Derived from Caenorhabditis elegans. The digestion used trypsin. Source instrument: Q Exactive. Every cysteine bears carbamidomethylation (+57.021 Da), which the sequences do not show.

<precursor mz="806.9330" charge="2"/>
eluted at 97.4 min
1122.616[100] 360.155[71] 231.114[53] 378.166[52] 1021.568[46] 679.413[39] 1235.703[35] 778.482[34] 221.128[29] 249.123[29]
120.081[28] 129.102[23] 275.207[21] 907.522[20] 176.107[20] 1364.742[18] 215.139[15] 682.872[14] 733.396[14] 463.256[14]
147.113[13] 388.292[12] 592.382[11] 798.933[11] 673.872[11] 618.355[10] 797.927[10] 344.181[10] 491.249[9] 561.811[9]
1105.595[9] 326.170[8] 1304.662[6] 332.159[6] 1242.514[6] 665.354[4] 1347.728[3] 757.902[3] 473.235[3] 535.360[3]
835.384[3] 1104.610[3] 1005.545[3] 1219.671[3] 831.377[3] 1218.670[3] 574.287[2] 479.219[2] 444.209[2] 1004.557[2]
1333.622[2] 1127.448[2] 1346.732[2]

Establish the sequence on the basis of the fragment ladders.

The 2+ precursor ion, m/z 806.9330, has neutral mass 1611.851 Da.

From a start of water plus a proton (19.018), the y ions read from the C-terminal end:
y1 147.113: +128.095 = K
y2 275.207: +128.094 = K
y3 388.292: +113.085 = L/I
y4 535.360: +147.068 = F
y5 592.382: +57.022 = G
y6 679.413: +87.031 = S
y7 778.482: +99.069 = V
y8 907.522: +129.040 = E
y9 1021.568: +114.046 = N
y10 1122.616: +101.048 = T
y11 1235.703: +113.087 = L/I
y12 1364.742: +129.039 = E
Whole peptide (MH+) minus the last y ion: 248.12 = possibly F + T (order not shown)

b ions read from the N-terminal end; the starting point is a proton (1.007):
b2 249.123: +248.116 = possibly F + T (order not shown)
b3 378.166: +129.043 = E
b4 491.249: +113.083 = L/I
b ion 835.384: +344.135 = a stretch that the mass alone does not identify

These steps get as far as [248.116]ELTNEVSGFLKK, leaving the gaps open. L is written for L/I.

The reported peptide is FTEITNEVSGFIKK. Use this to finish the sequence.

FT weighs 248.116, for the gap of 248.116.
Its calculated mass is 1611.851 Da, and the precursor gives 1611.851.

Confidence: almost certain
Annotation:
| m/z | ion |
|---|---|
| 120.081 | immonium F |
| 129.102 | y1-H2O |
| 147.113 | y1 |
| 215.139 | int IT |
| 221.128 | a2 |
| 231.114 | b2-H2O |
| 249.123 | b2 |
| 275.207 | y2 |
| 326.170 | int TEI-H2O |
| 344.181 | int TEI |
| 360.155 | b3-H2O |
| 378.166 | b3 |
| 388.292 | y3 |
| 444.209 | int TNEV |
| 463.256 | a4 |
| 473.235 | b4-H2O |
| 491.249 | b4 |
| 535.360 | y4 |
| 561.811 | y10++ |
| 574.287 | b5-H2O |
| 592.382 | y5 |
| 618.355 | y11++ |
| 673.872 | y12-H2O++ |
| 679.413 | y6 |
| 682.872 | y12++ |
| 733.396 | y13++ |
| 778.482 | y7 |
| 797.927 | parent-H2O++ |
| 835.384 | b7 |
| 907.522 | y8 |
| 1021.568 | y9 |
| 1104.610 | y10-H2O |
| 1105.595 | y10-NH3 |
| 1122.616 | y10 |
| 1218.670 | y11-NH3 |
| 1219.671 | y11-NH3 isotope |
| 1235.703 | y11 |
| 1346.732 | y12-H2O |
| 1347.728 | y12-H2O isotope |
| 1364.742 | y12 |